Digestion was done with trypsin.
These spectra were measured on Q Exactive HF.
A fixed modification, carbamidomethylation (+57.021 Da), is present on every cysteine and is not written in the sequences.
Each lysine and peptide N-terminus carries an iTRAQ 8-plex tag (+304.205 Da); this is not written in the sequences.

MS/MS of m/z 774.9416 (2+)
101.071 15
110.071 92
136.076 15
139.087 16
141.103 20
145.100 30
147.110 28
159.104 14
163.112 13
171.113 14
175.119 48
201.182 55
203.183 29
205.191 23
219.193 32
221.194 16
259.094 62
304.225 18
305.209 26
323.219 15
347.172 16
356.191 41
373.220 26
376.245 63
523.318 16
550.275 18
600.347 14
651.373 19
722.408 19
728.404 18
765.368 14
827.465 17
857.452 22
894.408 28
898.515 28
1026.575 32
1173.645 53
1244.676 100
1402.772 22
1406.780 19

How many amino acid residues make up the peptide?
11 residues.

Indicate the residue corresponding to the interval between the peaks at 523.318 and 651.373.
Delta = 128.055; match: glutamine (Q) (residue mass 128.059).

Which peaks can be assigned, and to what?
175.119 y(1) +R; 373.220 y(3) +PT; 600.347 y(5) +NL; 728.404 y(6) +Q; 827.465 y(7) +V; 898.515 y(8) +A; 1026.575 y(9) +Q; 1173.645 y(10) +F; 376.245 b(1) +A; 523.318 b(2) +F; 651.373 b(3) +Q; 722.408 b(4) +A; 356.191 y(3)-NH3; 347.172 internal FQA; 101.071 imm(Q)

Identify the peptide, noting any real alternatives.
AFQAVQNLPTR (confident)